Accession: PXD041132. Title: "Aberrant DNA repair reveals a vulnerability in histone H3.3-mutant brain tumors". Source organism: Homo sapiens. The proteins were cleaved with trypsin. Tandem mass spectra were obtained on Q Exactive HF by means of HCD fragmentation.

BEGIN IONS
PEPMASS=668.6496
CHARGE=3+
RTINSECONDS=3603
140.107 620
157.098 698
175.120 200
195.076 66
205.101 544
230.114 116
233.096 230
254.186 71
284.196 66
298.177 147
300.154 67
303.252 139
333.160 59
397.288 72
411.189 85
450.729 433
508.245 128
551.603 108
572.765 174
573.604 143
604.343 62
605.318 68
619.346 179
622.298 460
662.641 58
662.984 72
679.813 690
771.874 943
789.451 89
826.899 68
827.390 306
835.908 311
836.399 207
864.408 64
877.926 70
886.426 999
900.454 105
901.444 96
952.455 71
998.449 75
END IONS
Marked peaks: y14^2 at 886.43; y12^2 at 771.87; y11^2 at 679.81; a2 at 205.10; y10^2 at 622.30; y7^2 at 450.73; y13^2 at 835.91; y13-NH3^2 at 827.39; b2 at 233.10; y1 at 175.12; y9^2 at 572.77; y8^2 at 508.25; int TQ at 230.11; y7 at 900.45; y8-NH3 at 998.45; y5-NH3 at 605.32; y13-H2O^2 at 826.90; int K[+56.0262]D at 300.15; p-H2O^3 at 662.64
Peptide call: TMTQK[+56.0262]DVEDMFSRFGR, probable
Chemical formula: C85H134N24O28S2 | Intensity explained: 65% | Protein match: ELAV-like protein 1 (ELAVL1, Q15717) | Protein's organism: Homo sapiens